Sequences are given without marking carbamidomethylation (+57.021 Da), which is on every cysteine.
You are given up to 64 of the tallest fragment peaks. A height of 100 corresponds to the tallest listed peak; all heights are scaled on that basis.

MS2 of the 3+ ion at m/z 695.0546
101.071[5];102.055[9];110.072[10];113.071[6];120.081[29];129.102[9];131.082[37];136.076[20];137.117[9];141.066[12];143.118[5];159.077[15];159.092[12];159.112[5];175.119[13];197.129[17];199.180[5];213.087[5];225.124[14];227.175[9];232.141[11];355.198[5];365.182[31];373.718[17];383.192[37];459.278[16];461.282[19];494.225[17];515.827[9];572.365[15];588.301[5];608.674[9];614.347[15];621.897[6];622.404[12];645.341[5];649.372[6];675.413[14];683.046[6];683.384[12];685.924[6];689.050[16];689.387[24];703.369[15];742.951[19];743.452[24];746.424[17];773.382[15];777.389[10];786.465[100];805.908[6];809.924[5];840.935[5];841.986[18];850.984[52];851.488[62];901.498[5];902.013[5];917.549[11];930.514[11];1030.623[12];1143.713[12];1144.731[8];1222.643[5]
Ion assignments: {"Q immonium": 101.071, "E immonium": 102.055, "internal GT-CO": 131.082, "internal GT-H2O": 141.066, "internal GT": 159.077, "a2": 197.129, "internal LI-CO": 199.180, "b2": 225.124, "internal LI": 227.175, "a4": 355.198, "b4-H2O": 365.182, "b4": 383.192, "y8++": 459.278, "b5-H2O": 494.225, "y9++": 515.827, "y10++": 572.365, "y11++": 621.897, "y12++": 685.924, "precursor-H2O+++": 689.050, "precursor-NH3+++": 689.387, "y13++": 742.951, "y13++ iso1": 743.452, "y14++": 786.465, "y15-H2O++": 841.986, "y15++": 850.984, "y15++ iso1": 851.488, "y16++": 901.498, "y8": 917.549, "y9": 1030.623, "y10": 1143.713}
Rank 1: [-17.0265]-QLGTESNQVLIKTLGTKRN (very strong)
Modified residues: cyclisation to pyroglutamate on the N-terminus | Observed mass: 2082.142 Da

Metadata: Material from Homo sapiens was analysed. Sample details: strain: Jurkat; extract: K-GG peptide immunoprecipitation; method: SILAC triple labelling (light/medium/heavy), basic reversed-phase fractionation; fraction: basic reversed-phase fraction 7. Fragmentation by HCD.